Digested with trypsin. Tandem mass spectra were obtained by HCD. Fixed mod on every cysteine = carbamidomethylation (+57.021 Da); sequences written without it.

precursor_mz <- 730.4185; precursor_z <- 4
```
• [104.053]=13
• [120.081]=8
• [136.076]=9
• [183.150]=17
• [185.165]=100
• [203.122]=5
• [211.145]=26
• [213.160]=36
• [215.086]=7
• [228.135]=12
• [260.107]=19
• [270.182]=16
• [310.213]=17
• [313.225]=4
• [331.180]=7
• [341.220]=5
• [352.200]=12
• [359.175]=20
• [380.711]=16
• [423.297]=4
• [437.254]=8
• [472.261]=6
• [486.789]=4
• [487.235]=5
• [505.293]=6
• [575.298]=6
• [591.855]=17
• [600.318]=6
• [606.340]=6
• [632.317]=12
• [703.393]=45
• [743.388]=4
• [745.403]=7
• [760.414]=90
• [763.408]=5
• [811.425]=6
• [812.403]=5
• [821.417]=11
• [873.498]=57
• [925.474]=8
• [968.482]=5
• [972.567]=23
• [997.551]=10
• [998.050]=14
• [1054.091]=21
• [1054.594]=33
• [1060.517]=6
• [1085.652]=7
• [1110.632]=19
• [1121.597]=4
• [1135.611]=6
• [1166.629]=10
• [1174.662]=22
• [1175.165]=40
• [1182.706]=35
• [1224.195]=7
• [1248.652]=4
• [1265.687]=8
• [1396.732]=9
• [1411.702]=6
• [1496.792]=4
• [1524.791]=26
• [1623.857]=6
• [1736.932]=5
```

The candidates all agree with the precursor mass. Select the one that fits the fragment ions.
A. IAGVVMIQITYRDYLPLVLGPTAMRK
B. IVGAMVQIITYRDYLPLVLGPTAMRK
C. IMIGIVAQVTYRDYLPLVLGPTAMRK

The answer is IVGAMVQIITYRDYLPLVLGPTAMRK, option B. For the b and y ions, the match counts are 19 for A, 24 for B and 16 for C.

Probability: 0.99
Ions assigned:
- imm M, 104.053
- imm Y, 136.076
- LP-CO internal, 183.150
- a2, 185.165
- LP internal, 211.145
- b2, 213.160
- VQ internal, 228.135
- GAM internal, 260.107
- b3, 270.182
- PLV internal, 310.213
- a4, 313.225
- b4, 341.220
- y6^2, 352.200
- MVQ internal, 359.175
- y7^2, 380.711
- LPLV internal, 423.297
- y8^2, 437.254
- b5, 472.261
- y9^2, 486.789
- y4, 505.293
- y11^2, 591.855
- y5, 606.340
- y6, 703.393
- y7-NH3, 743.388
- y7, 760.414
- y8, 873.498
- y9, 972.567
- y17^2, 997.551
- y17^2 13C, 998.050
- y18^2, 1054.091
- y18^2 13C, 1054.594
- y10, 1085.652
- y19^2, 1110.632
- y20^2, 1174.662
- y20^2 13C, 1175.165
- y11, 1182.706
- y21^2, 1224.195
- b14, 1623.857
- b15, 1736.932